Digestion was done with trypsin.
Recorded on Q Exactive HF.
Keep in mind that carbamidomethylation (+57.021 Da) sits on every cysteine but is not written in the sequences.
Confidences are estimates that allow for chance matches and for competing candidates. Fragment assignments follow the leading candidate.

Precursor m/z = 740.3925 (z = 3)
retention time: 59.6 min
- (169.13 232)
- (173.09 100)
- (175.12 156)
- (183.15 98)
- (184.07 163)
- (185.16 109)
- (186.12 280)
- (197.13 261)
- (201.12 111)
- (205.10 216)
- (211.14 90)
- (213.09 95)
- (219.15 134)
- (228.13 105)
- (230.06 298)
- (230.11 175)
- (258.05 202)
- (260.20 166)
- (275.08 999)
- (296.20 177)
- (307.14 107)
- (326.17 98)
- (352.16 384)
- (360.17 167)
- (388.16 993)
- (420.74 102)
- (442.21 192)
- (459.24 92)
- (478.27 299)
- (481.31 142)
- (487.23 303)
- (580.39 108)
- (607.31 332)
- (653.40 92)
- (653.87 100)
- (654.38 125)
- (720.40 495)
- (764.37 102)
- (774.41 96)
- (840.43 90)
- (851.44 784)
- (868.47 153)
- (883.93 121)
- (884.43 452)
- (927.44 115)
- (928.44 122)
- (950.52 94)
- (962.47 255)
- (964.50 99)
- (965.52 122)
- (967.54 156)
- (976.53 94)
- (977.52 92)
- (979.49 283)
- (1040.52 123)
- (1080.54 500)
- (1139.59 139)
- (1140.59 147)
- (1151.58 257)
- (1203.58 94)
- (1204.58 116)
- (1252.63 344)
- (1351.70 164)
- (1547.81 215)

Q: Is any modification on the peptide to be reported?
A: No, none.

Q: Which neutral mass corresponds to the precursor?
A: Applying (m/z − 1.00728) × 3 yields 2218.156 Da.

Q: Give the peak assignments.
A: 260.20 (y2 +IK), 478.27 (y4 +SM), 607.31 (y5 +E), 720.40 (y6 +L), 851.44 (y7 +M), 979.49 (y8 +Q), 1080.54 (y9 +T), 1151.58 (y10 +A), 1252.63 (y11 +T), 1351.70 (y12 +V), 1547.81 (y14 +PV), 774.41 (y14++), 275.08 (b2 +CN), 388.16 (b3 +L), 487.23 (b4 +V), 868.47 (b8), 967.54 (b9 +V), 962.47 (y8-NH3), 258.05 (b2-NH3), 950.52 (b9-NH3), 360.17 (a3), 459.24 (a4), 169.13 (int(PV-CO)), 173.09 (int(TA)), 186.12 (int(GK)), 197.13 (int(PV)), 201.12 (int(VT)), 228.13 (int(NL)), 230.11 (int(TQ)), 296.20 (int(PVV))

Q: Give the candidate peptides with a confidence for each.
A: CNLVGKPVVTATQMLESMIK
How sure: firm
Competing matches: none

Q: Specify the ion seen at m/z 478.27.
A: The signal at m/z 478.27 is annotated y4: the last 4 residues (SMIK), charge 1+.

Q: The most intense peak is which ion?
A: Peak at m/z 275.08, assigned b2: the first 2 residues (CN), charge 1+.